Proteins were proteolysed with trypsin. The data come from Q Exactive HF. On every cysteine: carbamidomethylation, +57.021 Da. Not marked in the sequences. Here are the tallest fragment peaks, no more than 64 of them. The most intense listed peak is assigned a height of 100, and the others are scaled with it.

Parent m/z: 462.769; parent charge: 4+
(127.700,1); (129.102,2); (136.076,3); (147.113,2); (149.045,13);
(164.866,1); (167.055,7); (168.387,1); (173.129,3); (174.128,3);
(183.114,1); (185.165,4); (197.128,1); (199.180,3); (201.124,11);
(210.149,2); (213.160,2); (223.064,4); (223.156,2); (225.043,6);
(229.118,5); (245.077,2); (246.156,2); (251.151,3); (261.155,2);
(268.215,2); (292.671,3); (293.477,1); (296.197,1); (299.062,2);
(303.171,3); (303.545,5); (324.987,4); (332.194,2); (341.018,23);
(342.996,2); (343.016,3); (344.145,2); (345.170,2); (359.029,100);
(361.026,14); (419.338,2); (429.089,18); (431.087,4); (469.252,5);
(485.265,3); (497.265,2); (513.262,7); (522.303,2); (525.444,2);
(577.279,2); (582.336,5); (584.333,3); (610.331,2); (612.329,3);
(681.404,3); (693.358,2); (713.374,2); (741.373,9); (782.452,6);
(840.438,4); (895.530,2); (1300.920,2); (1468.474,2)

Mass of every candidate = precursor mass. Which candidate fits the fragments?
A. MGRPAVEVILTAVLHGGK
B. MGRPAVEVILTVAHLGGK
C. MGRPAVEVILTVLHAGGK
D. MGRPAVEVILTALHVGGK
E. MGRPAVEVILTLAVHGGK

MGRPAVEVILTVLHAGGK, option C. Count of matched b and y ions: 11 for A, 12 for B, 14 for C, 11 for D and 11 for E.

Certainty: 99%
Peak assignments:
* 147.113 = y1 +K
* 261.155 = y3 +GG
* 332.194 = y4 +A
* 469.252 = y5 +H
* 582.336 = y6 +L
* 681.404 = y7 +V
* 782.452 = y8 +T
* 895.530 = y9 +L
* 345.170 = b3 +MGR
* 513.262 = b5 +PA
* 612.329 = b6 +V
* 741.373 = b7 +E
* 840.438 = b8 +V
* 584.333 = b11++ +ILT
* 129.102 = y1-H2O
* 485.265 = a5
* 713.374 = a7